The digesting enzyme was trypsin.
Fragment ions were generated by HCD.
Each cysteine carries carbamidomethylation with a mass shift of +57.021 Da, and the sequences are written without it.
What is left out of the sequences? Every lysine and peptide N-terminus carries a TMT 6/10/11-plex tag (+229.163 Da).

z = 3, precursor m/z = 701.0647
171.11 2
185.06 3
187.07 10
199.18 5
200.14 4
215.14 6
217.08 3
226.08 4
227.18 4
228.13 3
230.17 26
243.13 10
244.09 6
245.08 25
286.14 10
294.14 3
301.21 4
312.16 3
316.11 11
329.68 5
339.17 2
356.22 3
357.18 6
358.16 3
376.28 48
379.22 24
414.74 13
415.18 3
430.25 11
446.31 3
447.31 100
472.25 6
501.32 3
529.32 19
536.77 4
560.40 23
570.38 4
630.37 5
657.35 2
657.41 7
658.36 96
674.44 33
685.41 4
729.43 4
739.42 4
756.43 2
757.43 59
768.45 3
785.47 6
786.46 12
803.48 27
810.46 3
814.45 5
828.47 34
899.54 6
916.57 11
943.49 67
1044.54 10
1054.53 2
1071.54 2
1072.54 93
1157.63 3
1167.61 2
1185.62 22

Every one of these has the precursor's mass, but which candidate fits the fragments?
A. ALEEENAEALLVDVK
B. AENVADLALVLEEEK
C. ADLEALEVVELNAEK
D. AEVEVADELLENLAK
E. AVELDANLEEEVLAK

D, i.e. AEVEVADELLENLAK. Compare the matched b and y ions: 2 for A, 3 for B, 6 for C, 15 for D and 7 for E.

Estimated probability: 99%
Explained peaks:
171.11 int. VA
187.07 int. AD
199.18 int. LL-CO
200.14 int. NL-CO
215.14 int. EL-CO
217.08 int. DE-CO
226.08 int. EN-H2O
227.18 int. LL
228.13 int. NL
230.17 whole tag
243.13 int. EL
244.09 int. EN
245.08 int. DE
286.14 int. VAD
301.21 b1
316.11 int. ADE
339.17 int. LEN-H2O
356.22 int. ELL
357.18 int. LEN
358.16 int. EVE
376.28 y1
415.18 int. EVAD
430.25 b2
447.31 y2
501.32 a3
529.32 b3
560.40 y3
630.37 a4
657.41 y4-NH3
658.36 b4
674.44 y4
729.43 a5
739.42 b5-H2O
757.43 b5
785.47 y5-H2O
786.46 y5-NH3
803.48 y5
810.46 b6-H2O
828.47 b6
899.54 y6-NH3
916.57 y6
943.49 b7
1044.54 a8
1054.53 b8-H2O
1072.54 b8
1157.63 a9
1167.61 b9-H2O
1185.62 b9